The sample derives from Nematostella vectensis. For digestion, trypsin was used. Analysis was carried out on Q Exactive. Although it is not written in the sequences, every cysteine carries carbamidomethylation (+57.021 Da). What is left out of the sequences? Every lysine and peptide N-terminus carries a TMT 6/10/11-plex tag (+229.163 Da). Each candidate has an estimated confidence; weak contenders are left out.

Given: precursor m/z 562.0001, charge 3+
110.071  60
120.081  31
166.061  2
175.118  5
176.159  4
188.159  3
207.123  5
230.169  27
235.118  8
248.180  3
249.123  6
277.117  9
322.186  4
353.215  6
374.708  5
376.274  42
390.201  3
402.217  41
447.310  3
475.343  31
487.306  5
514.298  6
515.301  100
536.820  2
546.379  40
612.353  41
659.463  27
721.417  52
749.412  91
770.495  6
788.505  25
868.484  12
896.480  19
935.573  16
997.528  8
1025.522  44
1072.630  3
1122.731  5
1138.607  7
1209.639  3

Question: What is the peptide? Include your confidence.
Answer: GN[+0.9840]LPHFELAVK (very strong)

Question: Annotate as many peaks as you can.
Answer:
- 376.274: y1
- 475.343: y2
- 546.379: y3
- 659.463: y4
- 788.505: y5
- 935.573: y6
- 1072.630: y7
- 536.820: y7++
- 402.217: b2
- 515.301: b3
- 612.353: b4
- 749.412: b5
- 896.480: b6
- 1025.522: b7
- 1138.607: b8
- 1209.639: b9
- 770.495: y5-H2O
- 487.306: a3
- 721.417: a5
- 868.484: a6
- 997.528: a7
- 207.123: PH-CO internal
- 235.118: PH internal
- 249.123: FE-CO internal
- 277.117: FE internal
- 390.201: FEL internal
- 110.071: immonium H
- 120.081: immonium F
- 230.169: tag ion

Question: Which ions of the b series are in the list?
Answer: b2, b3, b4, b5, b6, b7, b8 and b9.